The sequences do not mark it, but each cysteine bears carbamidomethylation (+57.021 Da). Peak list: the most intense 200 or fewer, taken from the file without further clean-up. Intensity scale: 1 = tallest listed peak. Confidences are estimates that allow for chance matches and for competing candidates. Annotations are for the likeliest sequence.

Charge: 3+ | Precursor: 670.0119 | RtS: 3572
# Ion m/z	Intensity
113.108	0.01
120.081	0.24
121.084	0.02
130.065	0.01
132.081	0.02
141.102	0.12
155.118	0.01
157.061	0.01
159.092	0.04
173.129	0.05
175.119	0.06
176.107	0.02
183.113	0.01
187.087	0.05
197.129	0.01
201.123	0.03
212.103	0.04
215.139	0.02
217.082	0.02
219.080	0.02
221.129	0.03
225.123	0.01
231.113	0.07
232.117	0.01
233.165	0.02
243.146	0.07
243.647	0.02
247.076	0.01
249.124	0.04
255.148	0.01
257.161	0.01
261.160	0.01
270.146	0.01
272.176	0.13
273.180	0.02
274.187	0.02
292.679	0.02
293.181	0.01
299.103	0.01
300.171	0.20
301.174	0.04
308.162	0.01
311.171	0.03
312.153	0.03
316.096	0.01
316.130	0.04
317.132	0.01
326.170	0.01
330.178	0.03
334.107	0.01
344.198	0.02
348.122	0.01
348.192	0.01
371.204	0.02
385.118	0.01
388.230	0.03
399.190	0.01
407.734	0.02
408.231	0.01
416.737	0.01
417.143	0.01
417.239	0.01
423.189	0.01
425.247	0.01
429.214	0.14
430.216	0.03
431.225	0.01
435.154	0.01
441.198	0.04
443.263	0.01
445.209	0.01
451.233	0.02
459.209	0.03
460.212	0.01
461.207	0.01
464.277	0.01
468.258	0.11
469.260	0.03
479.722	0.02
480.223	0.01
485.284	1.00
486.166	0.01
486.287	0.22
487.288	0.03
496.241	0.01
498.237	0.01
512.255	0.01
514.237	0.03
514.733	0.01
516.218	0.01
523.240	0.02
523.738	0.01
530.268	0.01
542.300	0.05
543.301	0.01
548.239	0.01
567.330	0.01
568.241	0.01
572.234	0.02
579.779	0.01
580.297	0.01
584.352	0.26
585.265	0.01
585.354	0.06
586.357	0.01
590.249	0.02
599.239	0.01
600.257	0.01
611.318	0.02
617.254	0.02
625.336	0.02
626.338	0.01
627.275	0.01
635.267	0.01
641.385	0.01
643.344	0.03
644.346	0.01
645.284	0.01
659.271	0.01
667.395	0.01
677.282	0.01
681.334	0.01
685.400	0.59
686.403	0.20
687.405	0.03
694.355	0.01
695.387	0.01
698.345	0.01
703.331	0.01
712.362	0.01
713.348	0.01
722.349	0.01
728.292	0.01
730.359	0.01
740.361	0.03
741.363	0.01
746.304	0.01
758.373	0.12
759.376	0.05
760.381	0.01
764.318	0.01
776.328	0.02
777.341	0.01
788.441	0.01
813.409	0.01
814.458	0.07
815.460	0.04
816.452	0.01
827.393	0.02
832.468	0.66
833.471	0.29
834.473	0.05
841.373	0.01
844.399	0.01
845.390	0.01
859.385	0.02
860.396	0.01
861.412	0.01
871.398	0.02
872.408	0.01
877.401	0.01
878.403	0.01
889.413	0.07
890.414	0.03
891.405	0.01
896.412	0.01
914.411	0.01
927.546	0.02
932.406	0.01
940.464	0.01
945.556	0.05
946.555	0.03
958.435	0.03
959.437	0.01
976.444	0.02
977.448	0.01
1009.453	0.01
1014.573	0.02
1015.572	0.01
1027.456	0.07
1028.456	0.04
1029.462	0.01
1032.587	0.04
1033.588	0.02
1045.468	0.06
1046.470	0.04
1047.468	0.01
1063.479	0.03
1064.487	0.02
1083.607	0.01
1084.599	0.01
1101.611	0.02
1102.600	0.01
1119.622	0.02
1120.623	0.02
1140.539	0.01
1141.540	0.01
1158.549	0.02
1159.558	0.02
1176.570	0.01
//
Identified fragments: 120.081 immonium F, 121.084 immonium F isotope, 159.092 immonium W, 173.129 internal-SI-CO, 175.119 y1, 183.113 internal-SI-H2O, 197.129 internal-VP, 201.123 internal-SI, 212.103 internal-PN, 215.139 internal-LT, 217.082 internal-TD, 219.080 internal-MS, 221.129 internal-FT-CO, 231.113 internal-FT-H2O, 232.117 internal-FT-H2O isotope, 233.165 internal-IF-CO, 243.146 y4²⁺, 243.647 y4²⁺ isotope, 247.076 internal-DM, 249.124 internal-FT, 257.161 y2-NH3, 261.160 internal-IF, 272.176 a2, 273.180 a2 isotope, 274.187 y2, 292.679 y5²⁺, 293.181 y5²⁺ isotope, 300.171 b2, 301.174 b2 isotope, 311.171 internal-VPN, 316.096 internal-DMS-H2O, 316.130 internal-WE, 317.132 internal-WE isotope, 334.107 internal-DMS, 348.122 internal-TDM, 348.192 internal-SIF, 371.204 y3-NH3, 388.230 y3, 407.734 y7-H2O²⁺, 416.737 y7²⁺, 417.239 y7²⁺ isotope, 429.214 b3, 430.216 b3 isotope, 435.154 internal-TDMS, 459.209 internal-ELTD, 460.212 internal-ELTD isotope, 461.207 internal-LTDM, 464.277 y8-H2O²⁺, 468.258 y4-NH3, 469.260 y4-NH3 isotope, 485.284 y4, 486.287 y4 isotope, 487.288 y4 2nd isotope, 542.300 b4, 543.301 b4 isotope, 567.330 y5-NH3, 584.352 y5, 585.354 y5 isotope, 586.357 y5 2nd isotope, 625.336 b5-H2O, 626.338 b5-H2O isotope, 643.344 b5, 644.346 b5 isotope, 667.395 y6-H2O, 685.400 y6, 686.403 y6 isotope, 687.405 y6 2nd isotope, 740.361 b6-H2O, 741.363 b6-H2O isotope, 758.373 b6, 759.376 b6 isotope, 760.381 b6 2nd isotope, 814.458 y7-H2O, 815.460 y7-H2O isotope, 832.468 y7, 833.471 y7 isotope, 834.473 y7 2nd isotope, 861.412 a7, 871.398 b7-H2O, 872.408 b7-H2O isotope, 889.413 b7, 890.414 b7 isotope, 927.546 y8-H2O, 945.556 y8, 946.555 y8 isotope, 958.435 b8-H2O, 959.437 b8-H2O isotope, 976.444 b8, 977.448 b8 isotope, 1014.573 y9-H2O, 1015.572 y9-H2O isotope, 1032.587 y9, 1033.588 y9 isotope, 1045.468 b9-H2O, 1046.470 b9-H2O isotope, 1047.468 b9-H2O 2nd isotope, 1063.479 b9, 1064.487 b9 isotope, 1101.611 y10-H2O, 1102.600 y10-NH3, 1119.622 y10, 1120.623 y10 isotope, 1158.549 b10-H2O, 1159.558 b10-H2O isotope, 1176.570 b10
Likeliest peptide: LWELTDMSSIFTVPNVR [almost certain]
Error: +0.2 ppm; Intensity explained: 82%; Bond coverage: 15 of 16; Protein: Cyclin-dependent kinase 14 (CDK14, O94921); Location: 426-442; Taxon: Homo sapiens; Measured neutral mass: 2007.014 Da

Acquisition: Species of origin: Homo sapiens. The protease here was trypsin. Precursors were fragmented using HCD.